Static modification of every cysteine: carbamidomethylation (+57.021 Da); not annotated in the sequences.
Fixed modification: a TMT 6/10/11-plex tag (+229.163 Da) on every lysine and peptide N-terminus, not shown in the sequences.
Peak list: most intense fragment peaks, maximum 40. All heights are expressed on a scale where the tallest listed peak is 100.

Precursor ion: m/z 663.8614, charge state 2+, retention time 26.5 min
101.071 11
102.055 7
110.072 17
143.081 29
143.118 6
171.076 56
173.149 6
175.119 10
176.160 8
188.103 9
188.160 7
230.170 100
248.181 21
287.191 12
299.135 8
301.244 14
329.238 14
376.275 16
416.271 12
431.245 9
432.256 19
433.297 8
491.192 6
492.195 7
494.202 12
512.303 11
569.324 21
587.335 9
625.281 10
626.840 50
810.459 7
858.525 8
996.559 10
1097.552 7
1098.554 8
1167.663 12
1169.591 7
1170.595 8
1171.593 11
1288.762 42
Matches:
* GGGGGGGGGAPR[Dimethyl]GR (confidence 30%)
Ions assigned: 175.119: y1, 416.271: y3, 287.191: b1, 230.170: whole tag

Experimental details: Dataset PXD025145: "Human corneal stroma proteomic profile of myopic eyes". Sample species: Homo sapiens. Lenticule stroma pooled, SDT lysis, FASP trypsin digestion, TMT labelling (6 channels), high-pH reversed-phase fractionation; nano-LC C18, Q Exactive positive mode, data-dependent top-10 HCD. Sample details: run type: fraction series; material: corneal stroma tissue (surgical lenticule); clinical group: myopia; tmt channels: low myopia (3 pools) and high myopia (3 pools); fraction: fraction 11. The peptides come from proteins digested with trypsin. The measurements used Q Exactive as the mass spectrometer and HCD for fragmentation.